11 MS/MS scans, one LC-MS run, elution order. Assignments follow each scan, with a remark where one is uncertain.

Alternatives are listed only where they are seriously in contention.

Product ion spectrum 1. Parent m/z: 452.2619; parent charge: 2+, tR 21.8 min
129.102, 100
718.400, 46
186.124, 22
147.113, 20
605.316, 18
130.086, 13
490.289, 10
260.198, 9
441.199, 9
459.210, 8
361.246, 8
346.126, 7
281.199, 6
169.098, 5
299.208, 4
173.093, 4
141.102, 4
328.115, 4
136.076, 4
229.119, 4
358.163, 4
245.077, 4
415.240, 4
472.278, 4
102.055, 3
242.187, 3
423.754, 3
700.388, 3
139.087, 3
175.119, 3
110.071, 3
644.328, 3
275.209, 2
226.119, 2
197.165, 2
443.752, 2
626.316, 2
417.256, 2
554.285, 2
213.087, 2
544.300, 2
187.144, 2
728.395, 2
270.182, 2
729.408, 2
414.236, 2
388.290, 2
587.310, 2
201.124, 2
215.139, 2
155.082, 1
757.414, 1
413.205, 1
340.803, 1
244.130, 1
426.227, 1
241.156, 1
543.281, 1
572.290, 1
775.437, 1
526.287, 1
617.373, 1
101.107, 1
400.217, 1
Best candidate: GKLDETLK (confident)
Formula: C39H70N10O14 | Calculated monoisotopic mass: 902.5073 Da | Mass error: +2.2 ppm | Order not fixed by the main ion series: none
Assigned peaks: y1-H2O 129.10 | y6 718.40 | b2 186.12 | y1 147.11 | y5 605.32 | y1-NH3 130.09 | y4 490.29 | y2 260.20 | LDET internal 459.21 | y3 361.25 | DET internal 346.13 | b3-H2O 281.20 | b2-NH3 169.10 | b3 299.21 | DET-H2O internal 328.12 | LD internal 229.12 | LDE internal 358.16 | DE internal 245.08 | y7-NH3++ 415.24 | y4-H2O 472.28 | imm E 102.06 | y2-H2O 242.19 | y7++ 423.75 | y6-H2O 700.39 | b6 644.33 | precursor-NH3++ 443.75 | b6-H2O 626.32 | TL-CO internal 187.14 | b4 414.24 | y5-H2O 587.31 | LD-CO internal 201.12 | TL internal 215.14 | b7 757.41 | b5 543.28 | imm K 101.11

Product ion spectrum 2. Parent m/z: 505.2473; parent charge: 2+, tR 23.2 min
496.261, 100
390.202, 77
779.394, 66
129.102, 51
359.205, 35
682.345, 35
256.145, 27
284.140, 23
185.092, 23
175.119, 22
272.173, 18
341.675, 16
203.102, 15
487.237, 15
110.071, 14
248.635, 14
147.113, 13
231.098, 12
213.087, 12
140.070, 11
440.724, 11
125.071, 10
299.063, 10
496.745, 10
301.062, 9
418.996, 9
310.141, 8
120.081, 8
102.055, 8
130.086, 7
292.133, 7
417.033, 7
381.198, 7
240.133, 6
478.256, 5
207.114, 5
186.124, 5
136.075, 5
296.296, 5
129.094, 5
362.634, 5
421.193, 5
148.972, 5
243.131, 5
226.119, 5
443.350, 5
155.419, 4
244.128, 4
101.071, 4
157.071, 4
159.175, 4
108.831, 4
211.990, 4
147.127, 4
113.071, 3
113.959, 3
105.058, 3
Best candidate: ETPWHSPR (confident)
Formula: C45H64N14O13 | Calculated monoisotopic mass: 1008.4777 Da | Mass error: +2.3 ppm | Order not fixed by the main ion series: none
Assigned peaks: y4 496.26 | y6++ 390.20 | y6 779.39 | y3 359.21 | y5 682.35 | PW-CO internal 256.15 | PW internal 284.14 | SP internal 185.09 | y1 175.12 | y2 272.17 | y5++ 341.68 | a2 203.10 | imm H 110.07 | y4++ 248.64 | b2 231.10 | b2-H2O 213.09 | y7++ 440.72 | b3-H2O 310.14 | a1 102.06 | y6-H2O++ 381.20 | y4-H2O 478.26

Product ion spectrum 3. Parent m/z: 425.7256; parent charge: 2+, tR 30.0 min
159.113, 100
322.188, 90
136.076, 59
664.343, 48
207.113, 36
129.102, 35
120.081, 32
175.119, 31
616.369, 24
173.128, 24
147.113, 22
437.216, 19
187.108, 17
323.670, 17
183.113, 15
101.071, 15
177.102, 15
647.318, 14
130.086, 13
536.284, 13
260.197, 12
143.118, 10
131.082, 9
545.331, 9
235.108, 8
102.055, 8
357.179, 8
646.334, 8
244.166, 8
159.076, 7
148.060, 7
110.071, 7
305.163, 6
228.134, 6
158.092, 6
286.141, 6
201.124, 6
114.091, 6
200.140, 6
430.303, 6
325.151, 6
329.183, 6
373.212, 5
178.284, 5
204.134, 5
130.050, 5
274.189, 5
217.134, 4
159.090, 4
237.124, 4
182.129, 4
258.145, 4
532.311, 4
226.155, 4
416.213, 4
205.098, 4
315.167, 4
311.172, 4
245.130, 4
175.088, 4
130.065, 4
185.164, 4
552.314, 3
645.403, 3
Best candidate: unknown

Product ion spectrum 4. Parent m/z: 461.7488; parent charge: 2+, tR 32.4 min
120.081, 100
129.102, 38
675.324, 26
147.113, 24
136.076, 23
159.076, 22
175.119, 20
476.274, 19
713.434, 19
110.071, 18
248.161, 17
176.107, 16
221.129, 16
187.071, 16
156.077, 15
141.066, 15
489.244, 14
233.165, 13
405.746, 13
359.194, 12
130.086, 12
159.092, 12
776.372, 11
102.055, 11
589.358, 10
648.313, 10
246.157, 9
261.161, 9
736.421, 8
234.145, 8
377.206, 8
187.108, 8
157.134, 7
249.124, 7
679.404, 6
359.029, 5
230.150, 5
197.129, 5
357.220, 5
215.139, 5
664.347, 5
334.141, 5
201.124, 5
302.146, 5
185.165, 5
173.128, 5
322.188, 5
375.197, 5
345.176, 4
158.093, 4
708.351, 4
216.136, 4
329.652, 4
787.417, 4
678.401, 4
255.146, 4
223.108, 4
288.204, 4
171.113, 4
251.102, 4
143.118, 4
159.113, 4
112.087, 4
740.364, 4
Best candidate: GEFLVETK (probable)
Formula: C42H67N9O14 | Calculated monoisotopic mass: 921.4807 Da | Mass error: +2.5 ppm | Order not fixed by the main ion series: G1-E2
Assigned peaks: imm F 120.08 | y1-H2O 129.10 | b6 675.32 | y1 147.11 | a2 159.08 | y4 476.27 | y2 248.16 | b2 187.07 | FL-CO internal 233.17 | y3-H2O 359.19 | y1-NH3 130.09 | b7 776.37 | imm E 102.06 | y5 589.36 | FL internal 261.16 | y6 736.42 | y3 377.21 | y2-H2O 230.15 | b3 334.14

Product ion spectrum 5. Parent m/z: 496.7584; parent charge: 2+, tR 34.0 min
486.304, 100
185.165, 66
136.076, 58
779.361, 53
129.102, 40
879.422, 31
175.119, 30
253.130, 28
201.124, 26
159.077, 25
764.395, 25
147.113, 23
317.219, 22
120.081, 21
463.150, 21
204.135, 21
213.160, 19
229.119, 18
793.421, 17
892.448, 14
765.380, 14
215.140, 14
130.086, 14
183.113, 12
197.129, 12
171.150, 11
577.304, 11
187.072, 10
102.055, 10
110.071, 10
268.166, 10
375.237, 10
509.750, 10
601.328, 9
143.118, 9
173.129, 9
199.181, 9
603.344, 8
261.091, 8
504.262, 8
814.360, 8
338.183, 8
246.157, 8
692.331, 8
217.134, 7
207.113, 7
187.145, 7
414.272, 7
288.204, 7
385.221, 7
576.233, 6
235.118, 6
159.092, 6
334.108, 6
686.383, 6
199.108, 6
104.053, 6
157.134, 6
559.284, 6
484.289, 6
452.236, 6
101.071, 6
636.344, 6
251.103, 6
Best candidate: IDYDPTIR (probable)
Formula: C44H69N11O15 | Calculated monoisotopic mass: 991.4975 Da | Mass error: +4.8 ppm | Order not fixed by the main ion series: P5-T6
Assigned peaks: y4 486.30 | imm Y 136.08 | y7 879.42 | y1 175.12 | a2 201.12 | y6 764.40 | b2 229.12 | y5 601.33 | y2 288.20

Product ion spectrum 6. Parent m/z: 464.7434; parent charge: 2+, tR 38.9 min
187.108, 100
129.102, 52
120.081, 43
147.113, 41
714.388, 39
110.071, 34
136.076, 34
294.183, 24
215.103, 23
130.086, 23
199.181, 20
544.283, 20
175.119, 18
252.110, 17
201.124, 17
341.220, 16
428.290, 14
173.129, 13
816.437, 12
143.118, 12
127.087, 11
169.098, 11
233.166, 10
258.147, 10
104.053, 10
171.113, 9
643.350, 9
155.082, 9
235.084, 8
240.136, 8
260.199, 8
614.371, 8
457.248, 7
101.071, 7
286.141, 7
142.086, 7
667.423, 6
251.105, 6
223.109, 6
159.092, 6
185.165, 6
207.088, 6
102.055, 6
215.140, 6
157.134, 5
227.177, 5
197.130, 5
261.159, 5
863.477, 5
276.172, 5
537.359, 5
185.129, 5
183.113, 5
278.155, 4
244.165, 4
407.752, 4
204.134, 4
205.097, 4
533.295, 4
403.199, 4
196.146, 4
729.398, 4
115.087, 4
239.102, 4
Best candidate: DVAVSYFK (probable)
Formula: C44H65N9O13 | Calculated monoisotopic mass: 927.4702 Da | Mass error: +2.2 ppm | Order not fixed by the main ion series: D1-V2
Assigned peaks: a2 187.11 | y1-H2O 129.10 | imm F 120.08 | y1 147.11 | y6 714.39 | imm Y 136.08 | y2 294.18 | b2 215.10 | y1-NH3 130.09 | y4 544.28 | VA-CO internal 143.12 | a3 258.15 | VA internal 171.11 | y5 643.35 | y3 457.25 | b3 286.14 | SY internal 251.11 | SY-CO internal 223.11 | y2-H2O 276.17

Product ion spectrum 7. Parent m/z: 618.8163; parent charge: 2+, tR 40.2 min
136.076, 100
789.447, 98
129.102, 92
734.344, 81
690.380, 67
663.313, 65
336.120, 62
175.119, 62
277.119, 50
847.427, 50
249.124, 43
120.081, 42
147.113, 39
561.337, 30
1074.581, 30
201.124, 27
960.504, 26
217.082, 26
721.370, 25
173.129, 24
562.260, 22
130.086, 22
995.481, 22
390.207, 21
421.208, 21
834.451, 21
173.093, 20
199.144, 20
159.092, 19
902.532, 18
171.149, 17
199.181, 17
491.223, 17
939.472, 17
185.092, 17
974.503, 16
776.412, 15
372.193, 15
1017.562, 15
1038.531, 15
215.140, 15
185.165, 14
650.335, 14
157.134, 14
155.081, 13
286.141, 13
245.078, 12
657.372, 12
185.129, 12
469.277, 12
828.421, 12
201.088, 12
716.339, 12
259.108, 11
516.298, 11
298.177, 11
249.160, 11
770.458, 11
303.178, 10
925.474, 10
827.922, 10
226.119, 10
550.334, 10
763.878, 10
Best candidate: EFLLATASNDR (confident)
Formula: C53H85N15O19 | Calculated monoisotopic mass: 1235.6146 Da | Mass error: +2.8 ppm | Order not fixed by the main ion series: E1-F2, S8-D10
Assigned peaks: y7 734.34 | y6 663.31 | y1 175.12 | b2 277.12 | y8 847.43 | a2 249.12 | imm F 120.08 | y9 960.50 | y5 562.26 | b3 390.21 | y4 491.22 | b3-H2O 372.19 | y7-H2O 716.34 | b2-H2O 259.11

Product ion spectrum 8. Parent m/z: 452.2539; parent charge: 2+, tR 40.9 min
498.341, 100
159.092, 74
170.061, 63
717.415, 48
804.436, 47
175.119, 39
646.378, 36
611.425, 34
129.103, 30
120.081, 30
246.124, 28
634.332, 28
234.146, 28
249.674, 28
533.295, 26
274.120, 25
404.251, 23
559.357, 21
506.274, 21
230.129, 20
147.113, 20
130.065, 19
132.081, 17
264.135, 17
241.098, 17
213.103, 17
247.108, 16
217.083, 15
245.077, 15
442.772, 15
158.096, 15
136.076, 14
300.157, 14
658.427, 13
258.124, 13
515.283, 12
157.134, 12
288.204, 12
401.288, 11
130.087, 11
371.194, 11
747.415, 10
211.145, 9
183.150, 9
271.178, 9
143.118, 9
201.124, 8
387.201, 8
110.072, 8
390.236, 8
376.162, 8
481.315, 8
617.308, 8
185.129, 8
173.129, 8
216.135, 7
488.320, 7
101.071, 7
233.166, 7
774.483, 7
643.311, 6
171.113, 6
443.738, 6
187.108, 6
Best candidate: WAIEGLSK (probable)
Formula: C42H66N10O12 | Calculated monoisotopic mass: 902.4862 Da | Mass error: +7.8 ppm | Order not fixed by the main ion series: G5-L6
Assigned peaks: imm W 159.09 | y7 717.42 | y6 646.38 | y1-H2O 129.10 | y2 234.15 | y5 533.30 | y4 404.25 | a2 230.13 | y1 147.11 | IEG internal 300.16 | b2 258.12 | y5-H2O 515.28 | y1-NH3 130.09 | AIEG internal 371.19 | y2-H2O 216.14 | precursor-NH3++ 443.74

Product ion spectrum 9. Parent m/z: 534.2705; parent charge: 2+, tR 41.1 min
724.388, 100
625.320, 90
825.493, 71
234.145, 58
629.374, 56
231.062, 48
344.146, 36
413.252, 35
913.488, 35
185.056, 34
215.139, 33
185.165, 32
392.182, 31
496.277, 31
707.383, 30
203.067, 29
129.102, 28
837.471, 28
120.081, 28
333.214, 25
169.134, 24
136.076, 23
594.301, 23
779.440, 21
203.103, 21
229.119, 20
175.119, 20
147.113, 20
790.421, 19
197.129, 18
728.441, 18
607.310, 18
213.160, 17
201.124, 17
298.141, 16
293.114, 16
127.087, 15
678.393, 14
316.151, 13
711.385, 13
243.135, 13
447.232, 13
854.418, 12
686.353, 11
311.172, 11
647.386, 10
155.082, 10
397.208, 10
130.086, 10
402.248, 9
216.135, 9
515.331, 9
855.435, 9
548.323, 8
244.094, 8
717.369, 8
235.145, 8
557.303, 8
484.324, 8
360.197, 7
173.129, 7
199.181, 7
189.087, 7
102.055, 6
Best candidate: no peptide assigned

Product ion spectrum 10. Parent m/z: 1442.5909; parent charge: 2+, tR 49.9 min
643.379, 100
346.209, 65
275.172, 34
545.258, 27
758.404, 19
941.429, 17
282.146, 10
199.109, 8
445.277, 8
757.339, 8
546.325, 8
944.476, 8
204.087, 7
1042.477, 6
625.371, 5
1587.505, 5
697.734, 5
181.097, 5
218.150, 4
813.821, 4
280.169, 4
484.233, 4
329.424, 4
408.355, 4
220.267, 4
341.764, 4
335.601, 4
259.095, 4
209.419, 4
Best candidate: not identified

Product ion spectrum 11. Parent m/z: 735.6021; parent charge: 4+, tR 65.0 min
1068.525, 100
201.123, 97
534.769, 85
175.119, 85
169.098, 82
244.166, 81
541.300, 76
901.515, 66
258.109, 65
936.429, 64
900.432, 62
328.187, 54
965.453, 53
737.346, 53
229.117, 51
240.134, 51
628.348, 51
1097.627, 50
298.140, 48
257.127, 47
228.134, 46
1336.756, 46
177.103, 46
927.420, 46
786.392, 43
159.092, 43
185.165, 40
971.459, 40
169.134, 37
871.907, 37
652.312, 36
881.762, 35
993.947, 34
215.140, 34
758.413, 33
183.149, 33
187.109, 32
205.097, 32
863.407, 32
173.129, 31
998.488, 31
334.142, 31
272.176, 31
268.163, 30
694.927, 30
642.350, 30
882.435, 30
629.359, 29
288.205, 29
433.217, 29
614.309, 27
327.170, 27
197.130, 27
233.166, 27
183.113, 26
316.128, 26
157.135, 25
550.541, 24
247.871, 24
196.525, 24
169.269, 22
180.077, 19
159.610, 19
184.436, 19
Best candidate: not identified

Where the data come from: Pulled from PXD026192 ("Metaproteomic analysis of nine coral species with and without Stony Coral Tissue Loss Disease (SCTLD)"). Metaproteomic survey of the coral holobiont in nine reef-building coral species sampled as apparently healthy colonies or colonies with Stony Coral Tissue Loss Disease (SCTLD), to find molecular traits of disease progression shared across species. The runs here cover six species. Recorded for this sample: organism: Pseudodiploria clivosa; material: coral nubbin (tissue with skeleton). Digestion: trypsin. Acquisition instrument: Orbitrap Fusion Lumos.